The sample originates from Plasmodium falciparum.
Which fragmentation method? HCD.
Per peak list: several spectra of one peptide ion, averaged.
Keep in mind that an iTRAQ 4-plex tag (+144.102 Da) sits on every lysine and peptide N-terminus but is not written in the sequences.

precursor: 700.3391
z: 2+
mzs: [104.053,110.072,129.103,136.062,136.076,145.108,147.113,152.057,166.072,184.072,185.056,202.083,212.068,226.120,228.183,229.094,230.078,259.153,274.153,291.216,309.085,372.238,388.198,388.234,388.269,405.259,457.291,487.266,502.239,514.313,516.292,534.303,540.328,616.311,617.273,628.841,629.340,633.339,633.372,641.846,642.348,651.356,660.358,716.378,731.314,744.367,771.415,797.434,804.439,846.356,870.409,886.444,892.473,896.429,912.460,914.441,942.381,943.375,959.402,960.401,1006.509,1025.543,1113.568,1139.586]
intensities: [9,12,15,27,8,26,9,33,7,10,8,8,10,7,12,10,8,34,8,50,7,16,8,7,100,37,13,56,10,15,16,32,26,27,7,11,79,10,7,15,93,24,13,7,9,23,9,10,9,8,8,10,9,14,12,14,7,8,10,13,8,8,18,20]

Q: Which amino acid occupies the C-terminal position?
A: Residue: lysine (K).

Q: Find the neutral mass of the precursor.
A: The neutral mass is 1398.664 Da, from (m/z − 1.00728) × 2.

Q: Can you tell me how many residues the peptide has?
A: Number of residues: 9.

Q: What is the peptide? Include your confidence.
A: NIDEQTS(+79.97)PK
Certainty: high
Also possible: -

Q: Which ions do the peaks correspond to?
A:
tag ion	145.108
b1	259.153
y1	291.216
b2	372.238
y2	388.269
y3-H3PO4	457.291
b3	487.266
b4	616.311
p-H3PO4(2+)	651.356
a5	716.378
b5	744.367
b7-H3PO4	914.441

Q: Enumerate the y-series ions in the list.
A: y1 and y2.